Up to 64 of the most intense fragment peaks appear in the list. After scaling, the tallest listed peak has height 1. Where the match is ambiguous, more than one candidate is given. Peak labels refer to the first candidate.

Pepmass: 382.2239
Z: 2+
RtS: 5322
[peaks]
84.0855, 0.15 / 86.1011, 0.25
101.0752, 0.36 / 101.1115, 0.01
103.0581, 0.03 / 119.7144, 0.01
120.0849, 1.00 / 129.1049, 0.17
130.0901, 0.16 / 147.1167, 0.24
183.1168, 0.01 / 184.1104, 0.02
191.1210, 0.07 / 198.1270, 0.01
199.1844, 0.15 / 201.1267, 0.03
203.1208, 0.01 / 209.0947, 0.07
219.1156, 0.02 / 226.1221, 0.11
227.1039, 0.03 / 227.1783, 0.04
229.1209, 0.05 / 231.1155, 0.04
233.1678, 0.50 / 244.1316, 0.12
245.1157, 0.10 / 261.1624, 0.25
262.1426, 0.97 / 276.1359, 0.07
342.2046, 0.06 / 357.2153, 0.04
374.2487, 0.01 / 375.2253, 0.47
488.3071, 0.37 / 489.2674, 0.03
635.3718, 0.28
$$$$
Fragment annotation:
* 244.1316 = y2-18
* 245.1157 = y2-17
* 262.1426 = y2
* 276.1359 = b3
* 342.2046 = int. LID
* 357.2153 = y3-18
* 375.2253 = y3
* 488.3071 = y4
* 635.3718 = y5
Best hit: GAFLIDK
Estimated probability: 98%
PTMs: none | Precursor mass error: +7.4 ppm | Share of listed intensity explained: 39% | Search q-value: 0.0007 | Protein: Alkyl hydroperoxide reductase C (ahpC, P21762) | Precursor neutral mass: 762.433 Da

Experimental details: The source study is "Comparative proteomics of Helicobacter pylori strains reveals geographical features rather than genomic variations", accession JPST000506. Sample details: organism: Helicobacter pylori. Peptides were generated by digestion with trypsin.